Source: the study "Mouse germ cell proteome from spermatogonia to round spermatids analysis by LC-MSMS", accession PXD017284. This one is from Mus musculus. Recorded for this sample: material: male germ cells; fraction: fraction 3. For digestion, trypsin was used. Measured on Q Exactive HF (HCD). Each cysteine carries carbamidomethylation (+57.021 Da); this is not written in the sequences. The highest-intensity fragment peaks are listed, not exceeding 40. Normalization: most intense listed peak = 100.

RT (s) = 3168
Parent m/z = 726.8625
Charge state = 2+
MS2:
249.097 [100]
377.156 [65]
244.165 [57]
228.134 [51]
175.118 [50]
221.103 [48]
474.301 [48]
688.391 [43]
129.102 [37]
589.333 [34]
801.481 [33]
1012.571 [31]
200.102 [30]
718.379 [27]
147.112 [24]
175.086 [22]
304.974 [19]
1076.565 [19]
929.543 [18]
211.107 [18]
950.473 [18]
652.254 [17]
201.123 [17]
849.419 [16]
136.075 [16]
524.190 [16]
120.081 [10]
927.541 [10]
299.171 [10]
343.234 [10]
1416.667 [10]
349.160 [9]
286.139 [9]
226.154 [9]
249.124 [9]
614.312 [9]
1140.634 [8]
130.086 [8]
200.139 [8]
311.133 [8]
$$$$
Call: [Gln->pyro-Glu]-QHQM[Oxidation]QLVDSIVR
Estimated confidence: 0.99
Matched intensity: 56%; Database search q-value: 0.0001; Protein's organism: Mus musculus; Observed mass: 1451.710 Da
Peak identities: 175.118 is y1 +R, 474.301 is y4 +SIV, 589.333 is y5 +D, 688.391 is y6 +V, 801.481 is y7 +L, 929.543 is y8 +Q, 1076.565 is y9 +M[Oxidation], 249.097 is b2 +[Gln->pyro-Glu]-QH, 377.156 is b3 +Q, 524.190 is b4 +M[Oxidation], 652.254 is b5 +Q, 1012.571 is y9-CH4SO, 1140.634 is y10-CH4SO, 221.103 is a2, 349.160 is a3, 201.123 is internal SI